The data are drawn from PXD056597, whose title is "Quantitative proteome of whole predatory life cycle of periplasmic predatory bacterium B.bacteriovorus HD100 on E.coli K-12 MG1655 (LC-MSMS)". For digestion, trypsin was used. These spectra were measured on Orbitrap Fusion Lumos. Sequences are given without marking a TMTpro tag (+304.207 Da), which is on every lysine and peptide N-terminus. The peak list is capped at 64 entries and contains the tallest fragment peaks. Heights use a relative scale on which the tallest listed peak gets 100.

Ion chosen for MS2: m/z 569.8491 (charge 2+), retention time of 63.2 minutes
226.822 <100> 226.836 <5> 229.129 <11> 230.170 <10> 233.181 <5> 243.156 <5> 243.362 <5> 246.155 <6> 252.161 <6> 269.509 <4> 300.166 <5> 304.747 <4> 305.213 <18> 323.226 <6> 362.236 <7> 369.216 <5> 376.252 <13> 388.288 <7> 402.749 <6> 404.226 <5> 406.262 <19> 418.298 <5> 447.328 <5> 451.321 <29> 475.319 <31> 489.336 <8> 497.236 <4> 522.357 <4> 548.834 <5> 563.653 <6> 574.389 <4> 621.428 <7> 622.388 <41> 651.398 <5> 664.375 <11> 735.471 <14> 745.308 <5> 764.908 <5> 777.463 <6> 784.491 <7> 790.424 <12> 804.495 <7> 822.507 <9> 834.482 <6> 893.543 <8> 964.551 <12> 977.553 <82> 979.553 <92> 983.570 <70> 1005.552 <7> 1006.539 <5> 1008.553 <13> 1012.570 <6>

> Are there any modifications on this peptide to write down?
No reportable modification.

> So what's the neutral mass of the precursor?
1137.684 Da, where the mass equals 2 times (m/z − 1.00728).

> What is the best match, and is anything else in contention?
GIFISAAR (prob. 99%)

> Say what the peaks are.
229.129,y2-NH3
246.155,y2
300.166,y3-NH3
305.213,whole tag
362.236,b1
404.226,y4
447.328,a2
475.319,b2
622.388,b3
664.375,y6
735.471,b4
777.463,y7
804.495,b5-H2O
822.507,b5
893.543,b6

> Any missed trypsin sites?
No, none.

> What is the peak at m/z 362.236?
m/z 362.236 is identified as b1, representing the first residue (G), charge 1+.